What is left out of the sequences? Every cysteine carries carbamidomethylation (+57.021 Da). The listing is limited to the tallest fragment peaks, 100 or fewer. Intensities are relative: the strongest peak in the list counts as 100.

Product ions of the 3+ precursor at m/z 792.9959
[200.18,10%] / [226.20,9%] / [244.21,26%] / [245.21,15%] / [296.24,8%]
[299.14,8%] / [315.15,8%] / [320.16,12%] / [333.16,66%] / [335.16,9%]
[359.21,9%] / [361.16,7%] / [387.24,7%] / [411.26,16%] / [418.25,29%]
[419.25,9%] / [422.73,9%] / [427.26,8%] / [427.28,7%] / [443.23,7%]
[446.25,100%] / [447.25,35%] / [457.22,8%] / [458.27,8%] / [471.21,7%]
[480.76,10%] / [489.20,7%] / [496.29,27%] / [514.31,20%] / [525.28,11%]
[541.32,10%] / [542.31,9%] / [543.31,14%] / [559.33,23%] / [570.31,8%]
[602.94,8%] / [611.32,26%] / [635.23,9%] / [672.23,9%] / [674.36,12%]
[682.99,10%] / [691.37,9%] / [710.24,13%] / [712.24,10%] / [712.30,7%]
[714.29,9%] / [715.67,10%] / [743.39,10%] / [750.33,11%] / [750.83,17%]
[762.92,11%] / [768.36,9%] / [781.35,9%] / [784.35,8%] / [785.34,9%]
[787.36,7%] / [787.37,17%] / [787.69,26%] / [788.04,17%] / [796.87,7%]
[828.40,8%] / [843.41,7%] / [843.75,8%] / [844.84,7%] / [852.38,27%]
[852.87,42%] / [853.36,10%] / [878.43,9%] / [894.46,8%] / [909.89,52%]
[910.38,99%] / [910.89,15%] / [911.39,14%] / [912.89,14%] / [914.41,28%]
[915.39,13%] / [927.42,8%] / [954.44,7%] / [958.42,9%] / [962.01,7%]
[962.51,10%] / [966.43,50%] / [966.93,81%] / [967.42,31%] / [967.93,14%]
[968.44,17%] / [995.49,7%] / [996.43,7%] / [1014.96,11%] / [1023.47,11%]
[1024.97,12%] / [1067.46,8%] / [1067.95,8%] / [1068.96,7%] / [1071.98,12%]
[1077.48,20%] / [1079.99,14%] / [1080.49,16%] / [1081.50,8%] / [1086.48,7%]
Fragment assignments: b_4 446.25, b_3 333.16, y_15 2+ 909.89, y_16 2+ 966.43, b_4 13C 447.25, a_4 418.25, y_8 914.41, y_4 496.29, y_14 2+ 852.38, y_2 244.21, y_5 611.32, b_5 559.33, y_9 1077.48, precursor-H2O 3+ 787.37, y_18 2+ 1079.99, y_8 13C 915.39, b_6 674.36, y_12 2+ 750.33, b_5-H2O 541.32, y_2-H2O 226.20, y_3 359.21, b_8 878.43, b_18 2+ 1067.46, b_3-H2O 315.15, y_14-H2O 2+ 843.41
Peptide candidates: {"SMNLIDGFDCFYSTDDHDPK": 0.99}
Modified residues: only the fixed ones
Molecular formula: C102H145N25O37S2
Monoisotopic mass: 2375.9675 Da
Error: -0.7 ppm
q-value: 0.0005
Source protein: Vacuolar v-SNARE NYV1 (NYV1, Q12255)
Residues: 70-89
Organism: Saccharomyces cerevisiae
Stretches of unproven order: S1-M2, G7-F8, D9-F11, S13-D15, P19-K20

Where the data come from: The sample was taken from Saccharomyces cerevisiae. Conditions of this sample: strain: BY4741; material: isolated vacuoles; genotype: vps35 deletion; time: stationary phase. Protease for the digest: trypsin. Low-resolution MS/MS; allow 0.5 m/z on fragment masses.